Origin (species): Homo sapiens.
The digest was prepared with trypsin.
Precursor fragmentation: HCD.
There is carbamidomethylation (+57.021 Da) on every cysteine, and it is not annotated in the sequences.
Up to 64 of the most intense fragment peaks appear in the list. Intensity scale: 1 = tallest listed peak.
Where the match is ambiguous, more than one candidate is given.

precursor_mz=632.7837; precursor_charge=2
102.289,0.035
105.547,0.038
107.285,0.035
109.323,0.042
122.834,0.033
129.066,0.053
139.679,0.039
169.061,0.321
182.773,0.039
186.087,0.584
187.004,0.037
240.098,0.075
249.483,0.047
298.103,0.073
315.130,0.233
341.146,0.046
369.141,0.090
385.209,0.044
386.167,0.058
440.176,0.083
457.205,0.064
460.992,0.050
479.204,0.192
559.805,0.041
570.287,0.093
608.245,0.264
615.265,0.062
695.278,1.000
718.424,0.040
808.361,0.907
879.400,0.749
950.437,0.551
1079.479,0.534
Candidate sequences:
1) GQEAALSECGSR [99%]
Modifications: only the fixed ones; Calculated mass: 1263.5514 Da; Backbone bonds with an ion: 7 of 11; Protein match: Scavenger receptor cysteine-rich domain-containing group B protein (SSC4D, Q8WTU2); Position in protein: 129-140; Order not shown by the fragments: G1-Q2, C9-R12
Fragment annotation: 169.06 (b2-NH3) | 186.09 (b2) | 298.10 (b3-NH3) | 315.13 (b3) | 369.14 (b4-NH3) | 385.21 (int. EAAL) | 386.17 (b4) | 440.18 (b5-NH3) | 457.21 (b5) | 479.20 (y4) | 570.29 (b6) | 608.25 (y5) | 695.28 (y6) | 808.36 (y7) | 879.40 (y8) | 950.44 (y9) | 1079.48 (y10)